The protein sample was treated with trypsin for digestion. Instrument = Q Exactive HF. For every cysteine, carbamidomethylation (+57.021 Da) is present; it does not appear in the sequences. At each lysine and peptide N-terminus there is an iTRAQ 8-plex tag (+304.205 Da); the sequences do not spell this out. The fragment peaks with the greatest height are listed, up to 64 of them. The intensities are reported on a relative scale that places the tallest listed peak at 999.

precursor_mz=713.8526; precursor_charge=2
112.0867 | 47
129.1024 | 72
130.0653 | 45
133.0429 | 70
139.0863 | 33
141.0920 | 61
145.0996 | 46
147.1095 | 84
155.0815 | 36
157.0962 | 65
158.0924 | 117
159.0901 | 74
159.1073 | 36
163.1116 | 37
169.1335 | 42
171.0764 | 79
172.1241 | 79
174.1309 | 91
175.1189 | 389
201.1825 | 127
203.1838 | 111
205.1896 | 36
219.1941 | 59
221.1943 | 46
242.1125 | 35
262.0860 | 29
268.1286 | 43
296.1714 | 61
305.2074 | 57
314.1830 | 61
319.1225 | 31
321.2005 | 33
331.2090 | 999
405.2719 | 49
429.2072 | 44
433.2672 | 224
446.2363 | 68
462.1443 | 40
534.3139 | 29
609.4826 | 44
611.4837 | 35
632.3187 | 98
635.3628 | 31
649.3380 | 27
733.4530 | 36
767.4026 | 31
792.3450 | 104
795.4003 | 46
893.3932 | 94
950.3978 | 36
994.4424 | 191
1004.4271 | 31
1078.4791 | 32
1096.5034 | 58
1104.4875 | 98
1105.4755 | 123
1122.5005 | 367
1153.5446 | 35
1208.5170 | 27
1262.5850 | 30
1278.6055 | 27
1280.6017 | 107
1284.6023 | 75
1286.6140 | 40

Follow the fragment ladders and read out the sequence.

The neutral mass is 1425.691 Da for the 2+ precursor at m/z 713.8526.

From a start of water plus a proton (19.018), the y ions read from the C-terminal end:
y1 175.1189: +156.1011 = R
y? 331.2090: +156.0901 = a mass that would fit R, or G + V
y? 446.2363: +115.0273 = D
y? 632.3187: +186.0824 = W
y? 792.3450: +160.0263 = C(+57.02)
y? 893.3932: +101.0482 = T
y? 994.4424: +101.0492 = T
Step from the last y ion to MH+: 432.26 = Q with the terminal +304.21

b series, N-terminal end first, starting from the mass of a proton (1.007):
b1 433.2672: +432.2599 = Q with the terminal +304.21
b2 534.3139: +101.0467 = T
b3 635.3628: +101.0489 = T
b4 795.4003: +160.0375 = C(+57.02)
b6 1096.5034: +301.1031 = a mass that would fit D + W
(MH+ - H2O) less the final b ion: 312.18 = perhaps R + R

Result: QTTCWD[gap 156.0901]R, incomplete where a mass is shown.

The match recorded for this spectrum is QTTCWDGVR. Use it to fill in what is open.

156.0901 = GV (calculated 156.090)
The peptide's calculated mass is 1425.698 Da.

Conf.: 99%
What each peak is:
331.2090 y3
175.1189 y1
433.2672 b1
994.4424 y8
158.0924 y1-NH3
792.3450 y6
632.3187 y5
893.3932 y7
159.0901 W immonium
129.1024 internal-GV-CO
133.0429 C(cam) immonium
446.2363 y4
157.0962 internal-GV
314.1830 y3-NH3
1096.5034 b6
405.2719 a1
112.0867 R-NH3 immonium
795.4003 b4
429.2072 y4-NH3
462.1443 internal-CWD
767.4026 a4
635.3628 b3
534.3139 b2
262.0860 internal-TC